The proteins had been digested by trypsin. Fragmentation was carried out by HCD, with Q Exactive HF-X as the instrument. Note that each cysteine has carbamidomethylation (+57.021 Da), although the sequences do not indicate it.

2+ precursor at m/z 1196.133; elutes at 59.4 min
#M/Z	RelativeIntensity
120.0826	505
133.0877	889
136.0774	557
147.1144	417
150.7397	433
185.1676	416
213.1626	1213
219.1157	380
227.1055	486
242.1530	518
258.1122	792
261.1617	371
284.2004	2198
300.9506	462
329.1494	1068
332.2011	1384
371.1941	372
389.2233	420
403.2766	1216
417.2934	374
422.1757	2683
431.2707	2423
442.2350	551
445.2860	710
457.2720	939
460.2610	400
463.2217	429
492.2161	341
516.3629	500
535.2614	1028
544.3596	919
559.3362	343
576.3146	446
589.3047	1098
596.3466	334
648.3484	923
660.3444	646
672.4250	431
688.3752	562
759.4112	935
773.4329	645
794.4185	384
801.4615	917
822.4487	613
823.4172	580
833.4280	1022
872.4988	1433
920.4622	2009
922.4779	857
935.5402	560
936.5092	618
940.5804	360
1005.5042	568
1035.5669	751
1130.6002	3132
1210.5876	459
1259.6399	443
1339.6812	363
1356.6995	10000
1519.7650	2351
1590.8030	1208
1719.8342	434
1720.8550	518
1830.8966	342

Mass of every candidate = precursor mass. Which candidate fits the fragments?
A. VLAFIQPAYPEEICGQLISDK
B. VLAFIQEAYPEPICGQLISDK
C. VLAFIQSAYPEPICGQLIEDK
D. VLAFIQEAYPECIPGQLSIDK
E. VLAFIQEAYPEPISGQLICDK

Chosen: E (VLAFIQEAYPEPISGQLICDK). Matching the b and y ions to the spectrum gives 7 for A, 15 for B, 6 for C, 14 for D and 19 for E.

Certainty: secure
Fragment annotation:
120.0826,imm(F)
136.0774,imm(Y)
147.1144,y1
185.1676,a2
213.1626,b2
219.1157,internal-AF
227.1055,internal-PE
242.1530,internal-IQ
258.1122,internal-QE
261.1617,internal-FI
284.2004,b3
329.1494,internal-QEA
332.2011,internal-LAF
371.1941,internal-IQE
389.2233,internal-FIQ
403.2766,a4
422.1757,y3
431.2707,b4
442.2350,internal-IQEA
445.2860,internal-LAFI
460.2610,internal-AFIQ
492.2161,internal-QEAY
516.3629,a5
535.2614,y4
544.3596,b5
596.3466,internal-PISGQL
648.3484,y5
801.4615,b7
833.4280,y7
872.4988,b8
920.4622,y8
1035.5669,b9
1130.6002,y10
1259.6399,y11
1339.6812,y12-NH3
1356.6995,y12
1519.7650,y13
1590.8030,y14
1719.8342,y15
1830.8966,y16-NH3